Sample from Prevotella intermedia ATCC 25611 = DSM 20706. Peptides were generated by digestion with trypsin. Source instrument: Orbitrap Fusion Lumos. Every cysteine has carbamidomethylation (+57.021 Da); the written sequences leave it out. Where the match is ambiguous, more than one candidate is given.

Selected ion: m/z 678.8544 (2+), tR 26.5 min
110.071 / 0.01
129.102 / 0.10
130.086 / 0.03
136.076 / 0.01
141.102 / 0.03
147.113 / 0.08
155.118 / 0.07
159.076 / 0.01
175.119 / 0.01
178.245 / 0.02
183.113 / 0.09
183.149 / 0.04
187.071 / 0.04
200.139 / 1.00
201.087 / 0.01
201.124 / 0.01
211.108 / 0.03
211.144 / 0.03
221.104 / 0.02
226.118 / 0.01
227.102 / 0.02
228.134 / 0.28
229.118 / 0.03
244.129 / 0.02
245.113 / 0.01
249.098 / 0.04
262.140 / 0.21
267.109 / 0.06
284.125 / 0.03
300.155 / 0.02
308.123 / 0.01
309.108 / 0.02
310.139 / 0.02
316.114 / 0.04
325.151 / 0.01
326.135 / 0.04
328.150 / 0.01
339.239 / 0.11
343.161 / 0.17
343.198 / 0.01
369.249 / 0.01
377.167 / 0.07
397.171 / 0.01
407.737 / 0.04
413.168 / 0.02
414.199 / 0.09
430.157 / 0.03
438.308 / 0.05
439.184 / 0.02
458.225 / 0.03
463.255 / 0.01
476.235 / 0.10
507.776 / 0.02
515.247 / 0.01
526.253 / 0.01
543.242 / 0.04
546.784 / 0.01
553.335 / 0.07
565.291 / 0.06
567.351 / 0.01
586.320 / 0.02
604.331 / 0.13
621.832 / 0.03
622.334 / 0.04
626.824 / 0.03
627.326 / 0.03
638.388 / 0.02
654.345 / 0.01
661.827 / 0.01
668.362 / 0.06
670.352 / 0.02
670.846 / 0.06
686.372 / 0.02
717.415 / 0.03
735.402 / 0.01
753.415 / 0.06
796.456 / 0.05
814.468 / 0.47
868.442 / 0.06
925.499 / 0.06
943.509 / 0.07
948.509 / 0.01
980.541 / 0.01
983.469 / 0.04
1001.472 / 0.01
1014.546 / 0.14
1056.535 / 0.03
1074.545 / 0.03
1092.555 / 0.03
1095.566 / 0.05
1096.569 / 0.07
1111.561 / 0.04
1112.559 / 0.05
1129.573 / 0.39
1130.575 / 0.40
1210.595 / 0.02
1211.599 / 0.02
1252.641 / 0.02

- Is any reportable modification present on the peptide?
  Yes; deamidation on N10.

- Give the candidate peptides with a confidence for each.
  NIDAEPIKVN(+0.98)DK, secure

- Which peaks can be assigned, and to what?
  129.102 y1-H2O, 130.086 y1-NH3, 147.113 y1, 159.076 internal-DA-CO, 183.149 internal-PI-CO, 187.071 internal-DA, 200.139 a2, 201.087 internal-AE, 201.124 internal-ID-CO, 211.108 b2-NH3, 211.144 internal-PI, 227.102 internal-EP, 228.134 b2, 229.118 internal-ID, 244.129 y2-H2O, 245.113 y2-NH3, 262.140 y2, 300.155 internal-IDA, 316.114 internal-DAE, 325.151 b3-H2O, 326.135 b3-NH3, 339.239 internal-PIK, 343.161 b3, 343.198 internal-KVN(+0.98), 377.167 y3, 397.171 b4-NH3, 407.737 y7++, 413.168 internal-DAEP, 414.199 b4, 438.308 internal-PIKV, 458.225 y4-H2O, 463.255 y8-H2O++, 476.235 y4, 507.776 y9++, 515.247 a5, 543.242 b5, 553.335 internal-PIKVN(+0.98), 565.291 y10++, 586.320 y5-H2O, 604.331 y5, 621.832 y11++, 622.334 y11++ isotope, 668.362 internal-PIKVN(+0.98)D, 717.415 y6, 796.456 y7-H2O, 814.468 y7, 925.499 y8-H2O, 943.509 y8, 980.541 b9, 1014.546 y9, 1095.566 b10, 1111.561 y10-H2O, 1112.559 y10-H2O isotope, 1129.573 y10, 1130.575 y10 isotope, 1210.595 b11